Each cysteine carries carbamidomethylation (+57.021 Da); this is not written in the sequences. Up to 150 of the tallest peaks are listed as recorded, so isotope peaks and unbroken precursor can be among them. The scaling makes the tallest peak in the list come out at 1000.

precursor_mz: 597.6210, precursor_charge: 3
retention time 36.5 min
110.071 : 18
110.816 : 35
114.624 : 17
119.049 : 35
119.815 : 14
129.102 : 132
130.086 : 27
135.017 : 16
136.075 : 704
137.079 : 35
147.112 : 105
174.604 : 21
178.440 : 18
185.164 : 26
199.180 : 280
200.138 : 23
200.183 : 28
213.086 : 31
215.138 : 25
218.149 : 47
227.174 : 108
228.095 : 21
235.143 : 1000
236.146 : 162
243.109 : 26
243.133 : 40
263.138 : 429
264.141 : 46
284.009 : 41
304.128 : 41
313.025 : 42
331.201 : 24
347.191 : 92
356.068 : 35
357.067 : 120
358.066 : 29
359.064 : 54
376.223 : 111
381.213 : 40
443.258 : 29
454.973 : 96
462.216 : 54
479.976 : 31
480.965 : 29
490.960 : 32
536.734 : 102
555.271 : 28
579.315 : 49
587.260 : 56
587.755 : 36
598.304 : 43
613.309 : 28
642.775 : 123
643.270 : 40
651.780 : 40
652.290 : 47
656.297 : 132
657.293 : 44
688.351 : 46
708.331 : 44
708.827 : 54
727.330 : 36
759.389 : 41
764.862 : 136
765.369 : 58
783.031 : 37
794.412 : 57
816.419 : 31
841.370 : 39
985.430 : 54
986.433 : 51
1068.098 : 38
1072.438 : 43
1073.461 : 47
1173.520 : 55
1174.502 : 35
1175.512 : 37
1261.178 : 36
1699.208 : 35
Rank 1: YVLIETSGSNAGHDAEK, very likely
Theoretical neutral mass: 1789.8483 Da
Precursor error: -4.0 ppm
From protein: D-2-hydroxyglutarate dehydrogenase, mitochondrial (D2HGDH, Q8N465)
Position in protein: 337-353
Organism: Homo sapiens
Measured neutral mass: 1789.841 Da
Stretches of unproven order: Y1-V2, G8-S9, G12-H13, A15-E16
Matched peaks:
- 235.143: a2+
- 136.075: immonium Y
- 263.138: b2+
- 199.180: LI-CO internal
- 236.146: a2+ 13C
- 764.862: y15++
- 656.297: y6+
- 129.102: y1-H2O+
- 642.775: y13-H2O++
- 376.223: b3+
- 227.174: LI internal
- 147.112: y1+
- 536.734: y11++
- 347.191: y3+
- 765.369: y15++ 13C
- 587.260: y12++
- 1173.520: y12+
- 985.430: y10+
- 462.216: y4+
- 986.433: y10+ 13C
- 264.141: b2+ 13C
- 243.133: IE internal
- 651.780: y13++
- 841.370: y8+
- 727.330: y7+
- 137.079: immonium Y 13C
- 200.183: LI-CO internal 13C
- 130.086: y1-NH3+
- 243.109: NAG internal
- 215.138: IE-CO internal
- 110.071: immonium H

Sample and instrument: This sample is of Homo sapiens origin. Note that fragmentation was by HCD.